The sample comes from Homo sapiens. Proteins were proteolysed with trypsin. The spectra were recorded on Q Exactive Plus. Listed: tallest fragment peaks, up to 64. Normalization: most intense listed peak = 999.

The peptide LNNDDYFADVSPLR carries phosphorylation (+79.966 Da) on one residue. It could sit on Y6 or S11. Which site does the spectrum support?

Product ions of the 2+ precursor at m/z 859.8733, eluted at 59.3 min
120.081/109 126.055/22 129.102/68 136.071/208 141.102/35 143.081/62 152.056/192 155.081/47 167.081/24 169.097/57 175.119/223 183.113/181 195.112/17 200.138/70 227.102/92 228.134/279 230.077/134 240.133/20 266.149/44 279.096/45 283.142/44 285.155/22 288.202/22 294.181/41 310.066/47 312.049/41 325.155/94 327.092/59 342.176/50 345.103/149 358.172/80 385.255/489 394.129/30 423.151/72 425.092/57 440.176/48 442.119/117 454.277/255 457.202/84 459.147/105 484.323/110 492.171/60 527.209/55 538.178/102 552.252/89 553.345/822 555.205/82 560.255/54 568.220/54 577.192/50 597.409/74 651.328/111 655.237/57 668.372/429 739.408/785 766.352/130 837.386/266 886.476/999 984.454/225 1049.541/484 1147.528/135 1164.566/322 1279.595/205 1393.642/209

Fits S11, not Y6: y_6 at 766.352, y_7 at 837.386 and y_8 at 984.454. The modification is assigned to S11: LNNDDYFADVS[Phospho]PLR.

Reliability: 99%
Fragment assignments:
- Imm-F, 120.081
- y_1, 175.119
- a_2, 200.138
- b_2, 228.134
- int ND, 230.077
- int DY, 279.096
- y_2, 288.202
- b_3-17, 325.155
- b_3, 342.176
- int NDD, 345.103
- y_3, 385.255
- b_4-17, 440.176
- y_4-98, 454.277
- b_4, 457.202
- int NNDD, 459.147
- y_4, 552.252
- y_5-98, 553.345
- b_5-17, 555.205
- y_5, 651.328
- y_6-98, 668.372
- y_7-98, 739.408
- y_6, 766.352
- y_7, 837.386
- y_8-98, 886.476
- y_8, 984.454
- y_9-98, 1049.541
- y_9, 1147.528
- y_10-98, 1164.566
- y_11-98, 1279.595
- y_12-98, 1393.642